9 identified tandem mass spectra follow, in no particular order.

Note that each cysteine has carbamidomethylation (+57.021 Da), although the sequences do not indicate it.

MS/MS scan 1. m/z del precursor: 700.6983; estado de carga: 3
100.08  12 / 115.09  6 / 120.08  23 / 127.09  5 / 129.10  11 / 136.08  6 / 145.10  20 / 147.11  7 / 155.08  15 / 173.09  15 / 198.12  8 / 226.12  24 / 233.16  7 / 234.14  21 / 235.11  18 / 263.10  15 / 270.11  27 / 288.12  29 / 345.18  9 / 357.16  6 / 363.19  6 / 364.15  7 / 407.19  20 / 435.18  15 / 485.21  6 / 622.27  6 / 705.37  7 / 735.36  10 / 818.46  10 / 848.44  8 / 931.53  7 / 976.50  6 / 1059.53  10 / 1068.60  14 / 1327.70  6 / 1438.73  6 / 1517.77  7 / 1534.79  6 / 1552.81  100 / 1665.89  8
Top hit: ATDFIPQMQHLIQTLESK, probability 99%
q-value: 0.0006; Residues the ladder does not order: A1-T2, P6-Q7, M8-Q9, Q13-L15
Marked peaks:
100.08  12 "unknown" / 115.09  6 "unknown" / 120.08  23 "immonium F" / 127.09  5 "unknown" / 129.10  11 "y1-H2O" / 136.08  6 "unknown" / 145.10  20 "a2" / 147.11  7 "y1" / 155.08  15 "b2-H2O" / 173.09  15 "b2" / 198.12  8 "internal-PQ-CO" / 226.12  24 "internal-PQ" / 233.16  7 "unknown" / 234.14  21 "y2" / 235.11  18 "internal-DF-CO" / 263.10  15 "internal-DF" / 270.11  27 "b3-H2O" / 288.12  29 "b3" / 345.18  9 "y3-H2O" / 357.16  6 "internal-PQM" / 363.19  6 "y3" / 364.15  7 "internal-TDF" / 407.19  20 "a4" / 435.18  15 "b4" / 485.21  6 "internal-PQMQ" / 622.27  6 "internal-PQMQH" / 705.37  7 "y6" / 735.36  10 "internal-PQMQHL" / 818.46  10 "y7" / 848.44  8 "unknown" / 931.53  7 "y8" / 976.50  6 "unknown" / 1059.53  10 "unknown" / 1068.60  14 "y9" / 1327.70  6 "y11" / 1438.73  6 "y12-NH3" / 1517.77  7 "unknown" / 1534.79  6 "y13-H2O" / 1552.81  100 "y13" / 1665.89  8 "y14"

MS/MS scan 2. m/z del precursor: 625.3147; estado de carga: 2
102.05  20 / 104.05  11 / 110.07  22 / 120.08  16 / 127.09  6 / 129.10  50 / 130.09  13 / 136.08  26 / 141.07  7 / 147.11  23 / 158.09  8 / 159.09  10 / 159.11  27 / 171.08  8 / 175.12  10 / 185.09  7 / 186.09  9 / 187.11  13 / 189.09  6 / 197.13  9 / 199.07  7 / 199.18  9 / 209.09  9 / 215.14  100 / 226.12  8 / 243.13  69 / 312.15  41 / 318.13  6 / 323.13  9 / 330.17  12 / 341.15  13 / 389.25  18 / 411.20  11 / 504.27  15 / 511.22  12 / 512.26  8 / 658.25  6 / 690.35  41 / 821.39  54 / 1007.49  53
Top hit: LESVMWDNKK, probability 99%
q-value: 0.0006; Residues the ladder does not order: L1-E2, N8-K9
Marked peaks:
102.05  20 "immonium E" / 104.05  11 "immonium M" / 110.07  22 "unknown" / 120.08  16 "unknown" / 127.09  6 "unknown" / 129.10  50 "y1-H2O" / 130.09  13 "y1-NH3" / 136.08  26 "unknown" / 141.07  7 "unknown" / 147.11  23 "y1" / 158.09  8 "unknown" / 159.09  10 "immonium W" / 159.11  27 "internal-SV-CO" / 171.08  8 "unknown" / 175.12  10 "unknown" / 185.09  7 "unknown" / 186.09  9 "unknown" / 187.11  13 "internal-SV" / 189.09  6 "unknown" / 197.13  9 "unknown" / 199.07  7 "unknown" / 199.18  9 "unknown" / 209.09  9 "unknown" / 215.14  100 "a2" / 226.12  8 "unknown" / 243.13  69 "b2" / 312.15  41 "b3-H2O" / 318.13  6 "unknown" / 323.13  9 "unknown" / 330.17  12 "b3" / 341.15  13 "unknown" / 389.25  18 "y3" / 411.20  11 "y6++" / 504.27  15 "y4" / 511.22  12 "unknown" / 512.26  8 "unknown" / 658.25  6 "unknown" / 690.35  41 "y5" / 821.39  54 "y6" / 1007.49  53 "y8"

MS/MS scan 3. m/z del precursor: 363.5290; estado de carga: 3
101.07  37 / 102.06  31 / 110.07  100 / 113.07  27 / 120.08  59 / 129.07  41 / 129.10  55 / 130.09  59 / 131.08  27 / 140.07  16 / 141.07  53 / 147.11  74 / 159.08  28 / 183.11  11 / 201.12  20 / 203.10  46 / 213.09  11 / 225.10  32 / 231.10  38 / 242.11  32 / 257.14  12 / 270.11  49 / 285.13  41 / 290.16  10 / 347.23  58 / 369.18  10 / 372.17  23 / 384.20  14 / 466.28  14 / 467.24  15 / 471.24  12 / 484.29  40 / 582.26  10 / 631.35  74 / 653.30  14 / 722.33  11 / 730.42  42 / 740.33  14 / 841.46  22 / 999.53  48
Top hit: AGTEVFHSLK, probability 99%
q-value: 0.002; Residues the ladder does not order: A1-G2, T3-E4, S8-L9
Marked peaks:
101.07  37 "a2" / 102.06  31 "immonium E" / 110.07  100 "immonium H" / 113.07  27 "unknown" / 120.08  59 "immonium F" / 129.07  41 "b2" / 129.10  55 "y1-H2O" / 130.09  59 "y1-NH3" / 131.08  27 "internal-GT-CO" / 140.07  16 "unknown" / 141.07  53 "internal-GT-H2O" / 147.11  74 "y1" / 159.08  28 "internal-GT" / 183.11  11 "internal-SL-H2O" / 201.12  20 "internal-SL" / 203.10  46 "internal-TE-CO" / 213.09  11 "internal-TE-H2O" / 225.10  32 "internal-HS" / 231.10  38 "internal-TE" / 242.11  32 "unknown" / 257.14  12 "internal-FH-CO" / 270.11  49 "unknown" / 285.13  41 "internal-FH" / 290.16  10 "unknown" / 347.23  58 "y3" / 369.18  10 "unknown" / 372.17  23 "internal-FHS" / 384.20  14 "internal-VFH" / 466.28  14 "y4-H2O" / 467.24  15 "unknown" / 471.24  12 "internal-VFHS" / 484.29  40 "y4" / 582.26  10 "unknown" / 631.35  74 "y5" / 653.30  14 "unknown" / 722.33  11 "unknown" / 730.42  42 "y6" / 740.33  14 "unknown" / 841.46  22 "y7-H2O" / 999.53  48 "y9-H2O"

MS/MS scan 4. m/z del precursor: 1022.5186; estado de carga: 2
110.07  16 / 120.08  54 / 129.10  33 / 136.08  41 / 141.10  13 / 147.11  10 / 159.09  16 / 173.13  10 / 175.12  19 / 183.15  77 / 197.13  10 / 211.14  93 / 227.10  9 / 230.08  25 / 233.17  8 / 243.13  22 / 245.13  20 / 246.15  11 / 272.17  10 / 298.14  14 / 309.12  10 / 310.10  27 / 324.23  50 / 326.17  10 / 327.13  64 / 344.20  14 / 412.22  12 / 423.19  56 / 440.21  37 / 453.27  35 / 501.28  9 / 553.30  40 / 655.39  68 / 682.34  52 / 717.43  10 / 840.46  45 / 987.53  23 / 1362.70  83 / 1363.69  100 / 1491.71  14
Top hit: NDPLLEPMFFGQPVNVAR, probability 99%
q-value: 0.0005; Residues the ladder does not order: N1-D2, P7-F9, G11-Q12, P13-V16
Marked peaks:
110.07  16 "unknown" / 120.08  54 "immonium F" / 129.10  33 "unknown" / 136.08  41 "unknown" / 141.10  13 "unknown" / 147.11  10 "unknown" / 159.09  16 "unknown" / 173.13  10 "unknown" / 175.12  19 "y1" / 183.15  77 "internal-PL-CO" / 197.13  10 "internal-PV" / 211.14  93 "internal-PL" / 227.10  9 "internal-EP" / 230.08  25 "b2" / 233.17  8 "unknown" / 243.13  22 "internal-LE" / 245.13  20 "unknown" / 246.15  11 "y2" / 272.17  10 "unknown" / 298.14  14 "unknown" / 309.12  10 "b3-H2O" / 310.10  27 "b3-NH3" / 324.23  50 "internal-PLL" / 326.17  10 "internal-DPL" / 327.13  64 "b3" / 344.20  14 "unknown" / 412.22  12 "a4" / 423.19  56 "b4-NH3" / 440.21  37 "b4" / 453.27  35 "internal-PLLE" / 501.28  9 "unknown" / 553.30  40 "b5" / 655.39  68 "y6" / 682.34  52 "b6" / 717.43  10 "unknown" / 840.46  45 "y8" / 987.53  23 "y9" / 1362.70  83 "y12" / 1363.69  100 "unknown" / 1491.71  14 "y13"

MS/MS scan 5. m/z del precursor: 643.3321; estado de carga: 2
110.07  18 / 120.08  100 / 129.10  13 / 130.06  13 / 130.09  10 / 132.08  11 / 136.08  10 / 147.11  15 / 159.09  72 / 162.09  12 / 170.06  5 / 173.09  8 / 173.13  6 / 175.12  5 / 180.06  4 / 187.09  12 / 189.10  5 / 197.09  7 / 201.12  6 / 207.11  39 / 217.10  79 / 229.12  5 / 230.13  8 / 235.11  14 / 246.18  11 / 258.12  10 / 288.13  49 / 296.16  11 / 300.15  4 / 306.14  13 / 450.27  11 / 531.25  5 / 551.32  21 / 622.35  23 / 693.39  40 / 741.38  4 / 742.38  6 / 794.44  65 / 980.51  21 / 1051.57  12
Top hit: FSAWTAATGFVK, probability 99%
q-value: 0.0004; Residues the ladder does not order: F1-S2, G9-F10
Marked peaks:
110.07  18 "unknown" / 120.08  100 "immonium F" / 129.10  13 "y1-H2O" / 130.06  13 "unknown" / 130.09  10 "y1-NH3" / 132.08  11 "unknown" / 136.08  10 "unknown" / 147.11  15 "y1" / 159.09  72 "immonium W" / 162.09  12 "unknown" / 170.06  5 "unknown" / 173.09  8 "internal-TA" / 173.13  6 "unknown" / 175.12  5 "unknown" / 180.06  4 "unknown" / 187.09  12 "unknown" / 189.10  5 "unknown" / 197.09  7 "unknown" / 201.12  6 "unknown" / 207.11  39 "a2" / 217.10  79 "b2-H2O" / 229.12  5 "unknown" / 230.13  8 "internal-AW-CO" / 235.11  14 "b2" / 246.18  11 "y2" / 258.12  10 "internal-AW" / 288.13  49 "b3-H2O" / 296.16  11 "unknown" / 300.15  4 "unknown" / 306.14  13 "b3" / 450.27  11 "y4" / 531.25  5 "unknown" / 551.32  21 "y5" / 622.35  23 "y6" / 693.39  40 "y7" / 741.38  4 "unknown" / 742.38  6 "unknown" / 794.44  65 "y8" / 980.51  21 "y9" / 1051.57  12 "unknown"

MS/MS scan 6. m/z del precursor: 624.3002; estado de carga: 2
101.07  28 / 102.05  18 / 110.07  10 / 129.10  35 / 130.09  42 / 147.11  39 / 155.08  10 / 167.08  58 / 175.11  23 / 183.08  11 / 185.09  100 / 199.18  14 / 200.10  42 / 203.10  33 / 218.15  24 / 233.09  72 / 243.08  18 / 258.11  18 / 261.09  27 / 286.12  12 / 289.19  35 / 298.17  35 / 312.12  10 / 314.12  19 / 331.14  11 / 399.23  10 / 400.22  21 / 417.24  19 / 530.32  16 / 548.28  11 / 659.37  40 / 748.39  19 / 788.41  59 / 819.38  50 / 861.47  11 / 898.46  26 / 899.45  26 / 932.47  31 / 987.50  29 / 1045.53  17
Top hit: EMAQEEIQAAK, probability 99%
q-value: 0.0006; Residues the ladder does not order: E1-M2, A3-Q4
Marked peaks:
101.07  28 "immonium Q" / 102.05  18 "a1" / 110.07  10 "unknown" / 129.10  35 "y1-H2O" / 130.09  42 "y1-NH3" / 147.11  39 "y1" / 155.08  10 "unknown" / 167.08  58 "unknown" / 175.11  23 "unknown" / 183.08  11 "unknown" / 185.09  100 "unknown" / 199.18  14 "unknown" / 200.10  42 "internal-AQ" / 203.10  33 "unknown" / 218.15  24 "y2" / 233.09  72 "a2" / 243.08  18 "b2-H2O" / 258.11  18 "internal-QE" / 261.09  27 "b2" / 286.12  12 "unknown" / 289.19  35 "y3" / 298.17  35 "unknown" / 312.12  10 "unknown" / 314.12  19 "b3-H2O" / 331.14  11 "internal-MAQ" / 399.23  10 "y4-H2O" / 400.22  21 "y4-NH3" / 417.24  19 "y4" / 530.32  16 "y5" / 548.28  11 "unknown" / 659.37  40 "y6" / 748.39  19 "unknown" / 788.41  59 "y7" / 819.38  50 "unknown" / 861.47  11 "unknown" / 898.46  26 "y8-H2O" / 899.45  26 "y8-NH3" / 932.47  31 "unknown" / 987.50  29 "y9" / 1045.53  17 "unknown"

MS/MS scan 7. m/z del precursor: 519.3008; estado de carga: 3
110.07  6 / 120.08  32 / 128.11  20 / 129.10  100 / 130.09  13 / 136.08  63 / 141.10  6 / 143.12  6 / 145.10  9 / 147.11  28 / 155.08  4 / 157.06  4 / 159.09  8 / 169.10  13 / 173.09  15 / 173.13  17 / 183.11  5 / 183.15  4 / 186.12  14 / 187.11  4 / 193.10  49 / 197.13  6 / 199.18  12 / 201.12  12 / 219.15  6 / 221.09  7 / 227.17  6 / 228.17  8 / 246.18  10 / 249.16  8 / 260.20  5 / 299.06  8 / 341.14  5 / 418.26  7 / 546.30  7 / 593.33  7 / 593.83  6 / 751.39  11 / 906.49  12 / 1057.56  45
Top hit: VTAVKPNEWITGLK, probability 90%
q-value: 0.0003; Residues the ladder does not order: V1-T2, A3-V4, P6-I10, T11-G12
Marked peaks:
110.07  6 "unknown" / 120.08  32 "unknown" / 128.11  20 "unknown" / 129.10  100 "y1-H2O" / 130.09  13 "y1-NH3" / 136.08  63 "unknown" / 141.10  6 "unknown" / 143.12  6 "unknown" / 145.10  9 "unknown" / 147.11  28 "y1" / 155.08  4 "unknown" / 157.06  4 "unknown" / 159.09  8 "immonium W" / 169.10  13 "unknown" / 173.09  15 "unknown" / 173.13  17 "a2" / 183.11  5 "b2-H2O" / 183.15  4 "unknown" / 186.12  14 "unknown" / 187.11  4 "unknown" / 193.10  49 "unknown" / 197.13  6 "unknown" / 199.18  12 "unknown" / 201.12  12 "b2" / 219.15  6 "unknown" / 221.09  7 "unknown" / 227.17  6 "unknown" / 228.17  8 "unknown" / 246.18  10 "unknown" / 249.16  8 "unknown" / 260.20  5 "y2" / 299.06  8 "unknown" / 341.14  5 "internal-PNE" / 418.26  7 "y4" / 546.30  7 "unknown" / 593.33  7 "y10++" / 593.83  6 "unknown" / 751.39  11 "unknown" / 906.49  12 "unknown" / 1057.56  45 "y9"

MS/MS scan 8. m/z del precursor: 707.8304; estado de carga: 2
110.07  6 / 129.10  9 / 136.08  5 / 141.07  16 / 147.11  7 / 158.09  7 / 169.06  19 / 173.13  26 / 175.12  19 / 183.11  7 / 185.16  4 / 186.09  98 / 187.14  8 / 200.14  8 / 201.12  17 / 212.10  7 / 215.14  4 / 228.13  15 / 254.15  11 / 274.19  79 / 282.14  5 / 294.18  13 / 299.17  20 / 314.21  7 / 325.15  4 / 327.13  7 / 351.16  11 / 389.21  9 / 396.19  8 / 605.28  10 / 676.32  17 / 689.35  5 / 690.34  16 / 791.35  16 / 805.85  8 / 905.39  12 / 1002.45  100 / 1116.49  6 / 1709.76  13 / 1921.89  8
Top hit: ANLNPNDATDDVR, probability 99%
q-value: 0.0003; Residues the ladder does not order: A1-N2, T9-D10
Marked peaks:
110.07  6 "unknown" / 129.10  9 "unknown" / 136.08  5 "unknown" / 141.07  16 "unknown" / 147.11  7 "unknown" / 158.09  7 "a2" / 169.06  19 "b2-NH3" / 173.13  26 "unknown" / 175.12  19 "y1" / 183.11  7 "unknown" / 185.16  4 "unknown" / 186.09  98 "b2" / 187.14  8 "unknown" / 200.14  8 "internal-NL-CO" / 201.12  17 "unknown" / 212.10  7 "internal-NP" / 215.14  4 "unknown" / 228.13  15 "internal-NL" / 254.15  11 "unknown" / 274.19  79 "y2" / 282.14  5 "b3-NH3" / 294.18  13 "unknown" / 299.17  20 "b3" / 314.21  7 "unknown" / 325.15  4 "unknown" / 327.13  7 "internal-PND" / 351.16  11 "unknown" / 389.21  9 "y3" / 396.19  8 "unknown" / 605.28  10 "y5" / 676.32  17 "y6" / 689.35  5 "unknown" / 690.34  16 "unknown" / 791.35  16 "y7" / 805.85  8 "unknown" / 905.39  12 "y8" / 1002.45  100 "y9" / 1116.49  6 "y10" / 1709.76  13 "unknown" / 1921.89  8 "unknown"

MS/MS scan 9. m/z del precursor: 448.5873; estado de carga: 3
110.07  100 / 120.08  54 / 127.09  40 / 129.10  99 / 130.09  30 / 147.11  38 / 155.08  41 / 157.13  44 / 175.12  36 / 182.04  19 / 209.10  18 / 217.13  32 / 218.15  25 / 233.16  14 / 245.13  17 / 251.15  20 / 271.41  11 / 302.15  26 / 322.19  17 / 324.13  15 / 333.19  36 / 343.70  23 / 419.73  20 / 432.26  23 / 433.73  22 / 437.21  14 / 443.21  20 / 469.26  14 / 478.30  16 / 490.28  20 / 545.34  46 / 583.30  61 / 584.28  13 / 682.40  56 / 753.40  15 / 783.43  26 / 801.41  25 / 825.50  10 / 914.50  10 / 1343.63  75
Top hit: KGPFIDAHLFAK, probability 99%
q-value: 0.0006; Residues the ladder does not order: K1-F4, I5-D6, A7-H8, L9-F10
Marked peaks:
110.07  100 "immonium H" / 120.08  54 "immonium F" / 127.09  40 "unknown" / 129.10  99 "y1-H2O" / 130.09  30 "y1-NH3" / 147.11  38 "y1" / 155.08  41 "unknown" / 157.13  44 "unknown" / 175.12  36 "unknown" / 182.04  19 "unknown" / 209.10  18 "unknown" / 217.13  32 "unknown" / 218.15  25 "y2" / 233.16  14 "unknown" / 245.13  17 "unknown" / 251.15  20 "unknown" / 271.41  11 "unknown" / 302.15  26 "internal-GPF" / 322.19  17 "internal-AHL" / 324.13  15 "internal-DAH" / 333.19  36 "unknown" / 343.70  23 "y6++" / 419.73  20 "unknown" / 432.26  23 "unknown" / 433.73  22 "b8++" / 437.21  14 "internal-IDAH" / 443.21  20 "unknown" / 469.26  14 "unknown" / 478.30  16 "y4" / 490.28  20 "unknown" / 545.34  46 "unknown" / 583.30  61 "unknown" / 584.28  13 "unknown" / 682.40  56 "unknown" / 753.40  15 "unknown" / 783.43  26 "unknown" / 801.41  25 "unknown" / 825.50  10 "unknown" / 914.50  10 "y8" / 1343.63  75 "unknown"

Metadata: Peptides were produced with trypsin as the protease. Tandem mass spectra were obtained on Q Exactive. Where isotope peaks gave a fragment's charge, it was converted to its singly charged m/z.